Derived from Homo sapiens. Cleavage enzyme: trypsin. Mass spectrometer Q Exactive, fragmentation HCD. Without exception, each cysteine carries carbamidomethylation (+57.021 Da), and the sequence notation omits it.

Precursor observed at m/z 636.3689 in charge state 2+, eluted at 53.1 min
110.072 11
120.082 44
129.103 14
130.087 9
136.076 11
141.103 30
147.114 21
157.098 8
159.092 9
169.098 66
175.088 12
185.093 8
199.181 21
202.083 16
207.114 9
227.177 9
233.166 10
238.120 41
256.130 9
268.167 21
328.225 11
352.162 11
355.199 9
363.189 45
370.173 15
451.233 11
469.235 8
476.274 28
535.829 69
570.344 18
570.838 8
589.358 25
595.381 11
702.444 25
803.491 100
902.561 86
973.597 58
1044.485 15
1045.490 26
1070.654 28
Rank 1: GGSPAVTLLISEK - firm, 99%
Elemental formula: C56H98N14O19; Theoretical neutral mass: 1270.7133 Da; Cleavages seen: 9 of 12; Protein match: Cyclic GMP-AMP synthase (CGAS, Q8N884); Taxon: Homo sapiens; Stretches of unproven order: G1-S3, S11-E12
Assigned peaks: 147.114 -> y1, 363.189 -> y3, 476.274 -> y4, 589.358 -> y5, 702.444 -> y6, 803.491 -> y7, 902.561 -> y8, 973.597 -> y9, 1070.654 -> y10, 535.829 -> y10^2, 202.083 -> b3, 370.173 -> b5, 129.103 -> y1-18, 130.087 -> y1-17, 570.344 -> y11-18^2, 352.162 -> b5-18, 451.233 -> b6-18, 141.103 -> int. PA-28, 157.098 -> int. SP-28, 169.098 -> int. PA, 185.093 -> int. SP, 199.181 -> int. LL-28, 227.177 -> int. LL, 238.120 -> int. SPA-18, 256.130 -> int. SPA, 268.167 -> int. PAV, 328.225 -> int. TLL, 355.199 -> int. SPAV, 595.381 -> int. PAVTLL